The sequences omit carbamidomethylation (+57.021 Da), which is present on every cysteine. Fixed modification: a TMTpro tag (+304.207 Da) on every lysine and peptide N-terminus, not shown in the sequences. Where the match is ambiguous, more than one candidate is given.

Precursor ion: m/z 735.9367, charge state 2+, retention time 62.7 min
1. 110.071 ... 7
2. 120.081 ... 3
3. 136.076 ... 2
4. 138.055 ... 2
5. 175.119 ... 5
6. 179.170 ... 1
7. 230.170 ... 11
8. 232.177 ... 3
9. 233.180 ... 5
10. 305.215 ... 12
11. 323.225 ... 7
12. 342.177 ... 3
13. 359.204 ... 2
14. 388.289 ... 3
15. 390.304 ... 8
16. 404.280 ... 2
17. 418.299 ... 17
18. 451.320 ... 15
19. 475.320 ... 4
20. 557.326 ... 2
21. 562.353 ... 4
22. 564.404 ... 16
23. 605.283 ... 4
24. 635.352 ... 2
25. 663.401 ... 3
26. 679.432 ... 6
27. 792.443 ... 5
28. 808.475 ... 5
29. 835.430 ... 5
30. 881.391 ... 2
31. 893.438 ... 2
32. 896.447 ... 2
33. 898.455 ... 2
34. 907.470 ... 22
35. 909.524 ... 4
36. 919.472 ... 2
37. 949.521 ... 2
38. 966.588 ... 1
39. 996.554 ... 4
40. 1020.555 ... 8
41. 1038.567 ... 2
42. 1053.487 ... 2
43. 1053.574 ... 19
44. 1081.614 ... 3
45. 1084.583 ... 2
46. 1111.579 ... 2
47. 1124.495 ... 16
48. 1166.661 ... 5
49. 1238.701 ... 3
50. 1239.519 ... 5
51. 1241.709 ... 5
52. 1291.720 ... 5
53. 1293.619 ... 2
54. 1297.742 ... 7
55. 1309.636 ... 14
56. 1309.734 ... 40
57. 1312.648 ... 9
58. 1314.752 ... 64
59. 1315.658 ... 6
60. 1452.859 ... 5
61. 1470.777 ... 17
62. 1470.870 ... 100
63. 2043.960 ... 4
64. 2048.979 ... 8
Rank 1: IGSTEN(+0.98)LK (confident, 99%)
Modified residues: deamidation on N6; Matched intensity: 45%; Bond coverage: 7 of 7; Measured neutral mass: 1469.859 Da
Peak assignments: 305.215 [intact tag]; 390.304 [a1]; 418.299 [b1]; 451.320 [y1]; 475.320 [b2]; 562.353 [b3]; 564.404 [y2]; 663.401 [b4]; 679.432 [y3]; 792.443 [b5]; 808.475 [y4]; 907.470 [b6]; 909.524 [y5]; 996.554 [y6]; 1020.555 [b7]; 1053.574 [y7]; 1470.870 [precursor]

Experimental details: In terms of species, the sample is from Rattus norvegicus. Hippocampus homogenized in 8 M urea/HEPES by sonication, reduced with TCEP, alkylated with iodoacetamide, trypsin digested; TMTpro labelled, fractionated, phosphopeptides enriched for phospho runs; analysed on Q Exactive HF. Sample conditions: material: hippocampus; time: young adult (8 weeks old at start); tmt mix: ethanol gavage and water gavage rats; fraction: 2. Proteins were subjected to digestion with trypsin. Measured on Q Exactive HF.